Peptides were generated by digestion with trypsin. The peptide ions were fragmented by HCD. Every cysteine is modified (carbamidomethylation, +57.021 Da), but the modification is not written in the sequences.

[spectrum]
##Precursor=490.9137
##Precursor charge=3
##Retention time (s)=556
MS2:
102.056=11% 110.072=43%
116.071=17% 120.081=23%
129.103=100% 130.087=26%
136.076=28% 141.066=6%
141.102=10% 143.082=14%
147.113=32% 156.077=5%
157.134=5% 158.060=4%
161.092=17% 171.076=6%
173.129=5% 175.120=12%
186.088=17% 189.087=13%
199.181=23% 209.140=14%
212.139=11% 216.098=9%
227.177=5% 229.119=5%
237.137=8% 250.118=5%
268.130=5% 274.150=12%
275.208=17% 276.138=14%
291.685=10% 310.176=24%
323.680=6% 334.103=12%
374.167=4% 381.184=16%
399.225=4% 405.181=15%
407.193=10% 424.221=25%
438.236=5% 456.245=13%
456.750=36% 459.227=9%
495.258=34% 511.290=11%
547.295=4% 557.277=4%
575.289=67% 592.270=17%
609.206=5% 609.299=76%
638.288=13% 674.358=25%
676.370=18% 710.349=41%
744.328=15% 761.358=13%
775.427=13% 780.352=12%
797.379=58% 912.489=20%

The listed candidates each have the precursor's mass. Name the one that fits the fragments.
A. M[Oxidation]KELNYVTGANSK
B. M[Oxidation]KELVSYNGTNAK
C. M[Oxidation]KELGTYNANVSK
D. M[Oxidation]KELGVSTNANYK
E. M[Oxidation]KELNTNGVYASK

Choice D (M[Oxidation]KELGVSTNANYK).

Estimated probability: 99%
Ions assigned: 147.113 = y1, 310.176 = y2, 424.221 = y3, 495.258 = y4, 609.299 = y5, 710.349 = y6, 797.379 = y7, 276.138 = b2, 405.181 = b3, 575.289 = b5, 674.358 = b6, 129.103 = y1-H2O, 130.087 = y1-NH3, 407.193 = y3-NH3, 592.270 = y5-NH3, 780.352 = y7-NH3, 212.139 = b2-CH4SO, 511.290 = b5-CH4SO, 557.277 = b5-H2O, 547.295 = a5, 161.092 = internal-ST-CO, 171.076 = internal-ST-H2O, 186.088 = internal-NA, 189.087 = internal-ST, 216.098 = internal-TN, 374.167 = internal-STNA, 399.225 = internal-ELGV, 102.056 = E immonium, 136.076 = Y immonium